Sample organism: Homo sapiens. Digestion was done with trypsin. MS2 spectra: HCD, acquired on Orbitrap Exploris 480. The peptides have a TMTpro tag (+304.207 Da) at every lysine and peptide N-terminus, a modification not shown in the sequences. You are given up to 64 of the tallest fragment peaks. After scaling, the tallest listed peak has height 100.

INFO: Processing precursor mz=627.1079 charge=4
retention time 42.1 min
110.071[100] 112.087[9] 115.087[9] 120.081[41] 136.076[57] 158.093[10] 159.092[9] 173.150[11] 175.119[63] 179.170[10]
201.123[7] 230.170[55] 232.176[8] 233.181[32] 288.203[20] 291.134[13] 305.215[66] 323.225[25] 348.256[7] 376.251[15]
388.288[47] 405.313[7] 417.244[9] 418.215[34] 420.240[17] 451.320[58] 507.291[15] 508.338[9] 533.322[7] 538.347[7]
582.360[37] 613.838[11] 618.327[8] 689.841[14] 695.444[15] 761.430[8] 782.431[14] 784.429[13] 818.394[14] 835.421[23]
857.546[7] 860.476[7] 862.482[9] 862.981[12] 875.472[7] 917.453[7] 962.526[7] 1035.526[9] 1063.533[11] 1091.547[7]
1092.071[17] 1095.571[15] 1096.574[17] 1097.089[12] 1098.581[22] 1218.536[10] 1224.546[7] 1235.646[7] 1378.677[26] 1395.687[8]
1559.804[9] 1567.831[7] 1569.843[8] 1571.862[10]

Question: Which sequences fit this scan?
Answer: DRGSDVESLDKLMK (confidence 0.99)

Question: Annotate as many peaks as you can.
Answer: R-17 immonium at 112.087, cleaved tag at 305.215, b(5)^2 at 418.215, b(1) at 420.240, y(1) at 451.320, y(2) at 582.360, b(10)^2 at 689.841, y(3) at 695.444, b(5)-17 at 818.394, b(5) at 835.421, b(12)^2 at 962.526, b(7) at 1063.533, b(10) at 1378.677